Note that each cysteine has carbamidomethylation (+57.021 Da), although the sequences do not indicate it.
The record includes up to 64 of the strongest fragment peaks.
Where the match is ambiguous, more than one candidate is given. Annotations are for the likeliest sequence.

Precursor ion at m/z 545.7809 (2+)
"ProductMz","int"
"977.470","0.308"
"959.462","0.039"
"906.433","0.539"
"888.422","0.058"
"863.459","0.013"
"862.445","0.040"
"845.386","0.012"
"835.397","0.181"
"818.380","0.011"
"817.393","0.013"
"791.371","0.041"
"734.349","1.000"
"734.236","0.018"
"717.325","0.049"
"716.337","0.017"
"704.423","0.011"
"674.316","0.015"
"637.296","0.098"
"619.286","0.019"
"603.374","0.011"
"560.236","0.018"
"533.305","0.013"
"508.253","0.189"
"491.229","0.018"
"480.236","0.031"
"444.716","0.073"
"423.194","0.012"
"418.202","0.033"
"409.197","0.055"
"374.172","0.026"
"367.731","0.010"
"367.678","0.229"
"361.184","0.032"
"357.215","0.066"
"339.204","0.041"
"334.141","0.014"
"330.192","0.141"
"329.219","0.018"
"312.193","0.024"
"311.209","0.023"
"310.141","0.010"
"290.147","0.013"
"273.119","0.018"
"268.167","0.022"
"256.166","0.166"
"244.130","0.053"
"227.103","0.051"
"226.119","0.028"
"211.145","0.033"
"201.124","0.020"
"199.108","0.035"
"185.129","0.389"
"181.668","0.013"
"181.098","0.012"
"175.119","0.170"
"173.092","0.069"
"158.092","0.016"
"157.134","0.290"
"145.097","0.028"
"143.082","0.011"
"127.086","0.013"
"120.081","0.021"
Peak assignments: y1 175.119 | y2 290.147 | y3 361.184 | y4 508.253 | y5 637.296 | y6 734.349 | y6^2+ 367.678 | y7 835.397 | y7^2+ 418.202 | y8 906.433 | y9 977.470 | b2 185.129 | b3 256.166 | b4 357.215 | y1-NH3 158.092 | y2-NH3 273.119 | y4-NH3 491.229 | y5-H2O 619.286 | y6-H2O 716.337 | y6-NH3 717.325 | y7-H2O 817.393 | y7-H2O^2+ 409.197 | y8-H2O 888.422 | y8-H2O^2+ 444.716 | y9-H2O 959.462 | y9-H2O^2+ 480.236 | b4-H2O 339.204 | a2 157.134 | a4 329.219 | internal-AA 143.082 | internal-AT-CO 145.097 | internal-AT 173.092 | internal-TP-H2O 181.098 | internal-TP 199.108 | internal-AAT-H2O 226.119 | internal-PE 227.103 | internal-AAT 244.130 | internal-FAD 334.141 | internal-PEF 374.172 | internal-PEFAD 560.236 | F immonium 120.081
Top hit: IAATPEFADR, secure
Modified residues: none; Chemical formula: C48H75N13O16; Share of listed intensity explained: 90%; Bonds covered: 9 of 9; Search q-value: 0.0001; Organism: Mycobacterium tuberculosis; Order not shown by the fragments: none

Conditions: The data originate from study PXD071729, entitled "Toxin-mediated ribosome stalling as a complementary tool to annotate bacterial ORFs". Source species: Mycobacterium tuberculosis H37Rv. Enzyme used for proteolysis: trypsin. Run on Orbitrap Eclipse.